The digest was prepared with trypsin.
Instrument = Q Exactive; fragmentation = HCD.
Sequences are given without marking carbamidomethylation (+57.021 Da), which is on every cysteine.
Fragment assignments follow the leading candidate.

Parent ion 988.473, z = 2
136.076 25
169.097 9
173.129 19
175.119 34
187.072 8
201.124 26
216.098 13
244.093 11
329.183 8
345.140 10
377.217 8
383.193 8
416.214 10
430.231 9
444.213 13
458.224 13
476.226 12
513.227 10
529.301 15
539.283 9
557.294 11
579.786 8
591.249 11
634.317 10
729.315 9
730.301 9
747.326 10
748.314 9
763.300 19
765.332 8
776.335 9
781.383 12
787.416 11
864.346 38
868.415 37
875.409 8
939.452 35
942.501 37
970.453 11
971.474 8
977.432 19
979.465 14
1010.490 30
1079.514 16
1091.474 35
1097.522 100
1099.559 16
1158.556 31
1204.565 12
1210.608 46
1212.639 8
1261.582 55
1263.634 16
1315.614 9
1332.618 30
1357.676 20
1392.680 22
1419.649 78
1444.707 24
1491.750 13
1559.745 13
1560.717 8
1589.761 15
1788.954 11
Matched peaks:
* 175.119 = y1
* 476.226 = y3
* 591.249 = y4
* 763.300 = y6
* 864.346 = y7
* 977.432 = y8
* 1091.474 = y9
* 1204.565 = y10
* 1261.582 = y11
* 1332.618 = y12
* 1419.649 = y13
* 1589.761 = y15
* 201.124 = b2
* 444.213 = b5
* 557.294 = b6
* 539.283 = b6-18
* 173.129 = a2
* 416.214 = a5
* 529.301 = a6
* 979.465 = p-18(2+)
* 216.098 = internal SAG
* 244.093 = internal GEG
* 329.183 = internal NIT
* 345.140 = internal TGEG
Leading candidate: VTGEGISAGLNITGDDWDR, 99%
Modifications: none
Calculated mass: 1974.9283 Da
Share of listed intensity explained: 42%
Bonds covered: 14 of 18
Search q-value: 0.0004
Measured neutral mass: 1974.931 Da
Order not shown by the fragments: V1-T2, G3-E4, G14-D15, W17-D18